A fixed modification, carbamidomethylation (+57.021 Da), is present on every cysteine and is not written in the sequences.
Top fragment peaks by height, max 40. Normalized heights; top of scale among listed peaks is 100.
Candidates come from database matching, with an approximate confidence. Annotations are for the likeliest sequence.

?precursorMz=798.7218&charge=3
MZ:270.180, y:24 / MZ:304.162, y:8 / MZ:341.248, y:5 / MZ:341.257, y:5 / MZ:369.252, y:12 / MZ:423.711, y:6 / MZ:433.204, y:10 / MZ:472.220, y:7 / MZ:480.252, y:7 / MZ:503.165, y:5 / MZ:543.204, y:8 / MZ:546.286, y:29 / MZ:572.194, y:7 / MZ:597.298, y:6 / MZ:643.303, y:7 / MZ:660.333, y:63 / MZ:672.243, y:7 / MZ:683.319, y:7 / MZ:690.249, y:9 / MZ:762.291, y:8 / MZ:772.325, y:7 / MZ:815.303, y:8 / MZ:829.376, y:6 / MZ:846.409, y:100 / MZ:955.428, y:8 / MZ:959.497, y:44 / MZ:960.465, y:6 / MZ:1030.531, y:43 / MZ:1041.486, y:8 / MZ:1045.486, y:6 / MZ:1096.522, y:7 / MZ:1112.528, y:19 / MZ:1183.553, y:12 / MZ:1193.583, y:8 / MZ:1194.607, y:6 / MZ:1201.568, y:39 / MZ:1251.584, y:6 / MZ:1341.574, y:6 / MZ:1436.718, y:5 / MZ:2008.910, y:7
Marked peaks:
y2 +ER 304.162
y3 +E 433.204
y4 +L 546.286
y5 +N 660.333
y6 +W 846.409
y6^2 423.711
y7 +L 959.497
y7^2 480.252
y8 +A 1030.531
y9 +Y 1193.583
y9^2 597.298
y12 +TAA 1436.718
b3 +GVL 270.180
b4 +V 369.252
b13 1201.568
y5-17 643.303
y6-17 829.376
y18-17 2008.910
b11-18 1041.486
b12-18 1112.528
b13-18 1183.553
a4 341.257
Possible sequences:
- GVLVSNSDGETAAYALWNLEER (confident)
Intensity explained: 79%

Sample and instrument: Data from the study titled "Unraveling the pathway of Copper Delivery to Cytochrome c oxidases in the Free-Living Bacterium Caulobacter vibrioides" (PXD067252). The sample is from Caulobacter vibrioides NA1000. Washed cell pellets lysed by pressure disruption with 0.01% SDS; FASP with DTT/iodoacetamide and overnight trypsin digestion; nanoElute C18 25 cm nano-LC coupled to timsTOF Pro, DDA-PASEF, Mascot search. Sample details: strain: NA1000; material: whole cells. Proteins were cut into peptides with trypsin. The mass spectrometer used for acquisition was timsTOF Pro.